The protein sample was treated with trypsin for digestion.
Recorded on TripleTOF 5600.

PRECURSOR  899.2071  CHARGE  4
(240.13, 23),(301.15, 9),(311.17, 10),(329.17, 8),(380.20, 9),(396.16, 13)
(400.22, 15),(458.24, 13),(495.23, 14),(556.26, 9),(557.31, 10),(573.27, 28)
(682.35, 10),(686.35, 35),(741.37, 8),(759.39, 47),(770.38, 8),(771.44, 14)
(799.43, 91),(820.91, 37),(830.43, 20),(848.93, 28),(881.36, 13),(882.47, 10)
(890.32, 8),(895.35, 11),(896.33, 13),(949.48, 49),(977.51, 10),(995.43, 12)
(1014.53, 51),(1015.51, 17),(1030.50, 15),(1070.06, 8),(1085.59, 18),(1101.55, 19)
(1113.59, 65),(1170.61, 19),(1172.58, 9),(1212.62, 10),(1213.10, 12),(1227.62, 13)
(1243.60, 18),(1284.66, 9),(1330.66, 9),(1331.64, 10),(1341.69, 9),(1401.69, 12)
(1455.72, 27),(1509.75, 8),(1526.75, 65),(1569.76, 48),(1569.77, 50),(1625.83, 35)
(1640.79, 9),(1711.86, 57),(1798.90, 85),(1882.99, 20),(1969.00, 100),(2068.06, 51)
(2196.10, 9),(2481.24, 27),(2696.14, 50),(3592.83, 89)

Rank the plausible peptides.
1. RSVDDLITNVGGGGGGAVAVSAAPAASAAAEAAPKEEEK [99%]

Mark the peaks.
{"y6": 759.39, "y6++": 380.20, "y7": 830.43, "y9": 1030.50, "y10": 1101.55, "y11": 1172.58, "y12": 1243.60, "y13": 1330.66, "y14": 1401.69, "y16": 1569.77, "y17": 1640.79, "y17++": 820.91, "y18": 1711.86, "y19": 1798.90, "y20++": 949.48, "y21": 1969.00, "y22": 2068.06, "y23++": 1070.06, "y24": 2196.10, "y28++": 1212.62, "y29": 2481.24, "b4": 458.24, "b5": 573.27, "b6": 686.35, "b7": 799.43, "b7++": 400.22, "b9": 1014.53, "b10": 1113.59, "b10++": 557.31, "b11": 1170.61, "b12": 1227.62, "b13": 1284.66, "b14": 1341.69, "b16": 1455.72, "b17": 1526.75, "b18": 1625.83, "b19++": 848.93, "b21": 1882.99, "b22++": 977.51, "y6-H2O": 741.37, "b8-H2O": 882.47, "b17-NH3": 1509.75, "a10": 1085.59, "internal AAP": 240.13, "internal AASA": 301.15, "internal AAPA": 311.17}

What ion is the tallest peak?
Ion: y21. m/z: 1969.00. Corresponds to the last 21 residues (AVSAAPAASAAAEAAPKEEEK), charge 1+.

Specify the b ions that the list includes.
b4, b5, b6, b7, b9, b10, b11, b12, b13, b14, b16, b17, b18, b19, b21 and b22.